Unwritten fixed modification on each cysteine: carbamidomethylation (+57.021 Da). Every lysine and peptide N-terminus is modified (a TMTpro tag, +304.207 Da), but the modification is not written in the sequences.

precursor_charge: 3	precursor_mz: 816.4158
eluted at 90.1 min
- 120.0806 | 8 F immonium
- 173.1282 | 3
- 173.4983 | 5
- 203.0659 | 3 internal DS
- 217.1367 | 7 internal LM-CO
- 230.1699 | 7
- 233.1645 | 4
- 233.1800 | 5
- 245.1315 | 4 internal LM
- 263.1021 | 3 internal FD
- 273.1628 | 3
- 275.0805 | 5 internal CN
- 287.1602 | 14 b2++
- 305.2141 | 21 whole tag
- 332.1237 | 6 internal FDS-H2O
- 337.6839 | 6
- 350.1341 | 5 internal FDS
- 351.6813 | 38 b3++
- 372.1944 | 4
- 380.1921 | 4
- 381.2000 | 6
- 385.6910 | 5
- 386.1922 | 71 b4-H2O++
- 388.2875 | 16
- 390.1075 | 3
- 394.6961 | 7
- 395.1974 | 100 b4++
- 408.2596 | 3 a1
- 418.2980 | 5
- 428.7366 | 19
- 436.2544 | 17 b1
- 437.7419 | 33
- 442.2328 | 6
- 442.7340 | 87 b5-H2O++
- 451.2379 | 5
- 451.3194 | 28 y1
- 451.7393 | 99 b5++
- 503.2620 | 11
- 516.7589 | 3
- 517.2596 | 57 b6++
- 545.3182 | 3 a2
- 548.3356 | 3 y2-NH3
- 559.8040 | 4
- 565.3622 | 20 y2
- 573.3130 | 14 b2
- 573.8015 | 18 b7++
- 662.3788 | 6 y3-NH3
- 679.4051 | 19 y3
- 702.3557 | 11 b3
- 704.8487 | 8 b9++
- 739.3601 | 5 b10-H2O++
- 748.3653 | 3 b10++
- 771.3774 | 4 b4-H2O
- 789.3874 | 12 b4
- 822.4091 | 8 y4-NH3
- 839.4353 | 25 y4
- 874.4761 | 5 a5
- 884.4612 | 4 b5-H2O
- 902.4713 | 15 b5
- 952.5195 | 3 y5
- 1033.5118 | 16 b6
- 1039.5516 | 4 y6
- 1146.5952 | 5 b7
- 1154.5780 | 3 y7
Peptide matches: {"MHESLMLFDSICNNK": "99%"}
Chemical formula: C93[13C]14H173N23[15N]4O31S3
Theoretical neutral mass: 2446.2304 Da
Mass error: -2.0 ppm
Share of listed intensity explained: 83%
Bond coverage: 14 of 14
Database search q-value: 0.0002
Precursor neutral mass: 2446.226 Da
Order not shown by the fragments: none

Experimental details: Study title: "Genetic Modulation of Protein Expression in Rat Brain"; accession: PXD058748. Sample: Rattus norvegicus. Experimental condition: material: whole brain. The proteins were cleaved with trypsin. Which instrument and fragmentation? Orbitrap Fusion and HCD.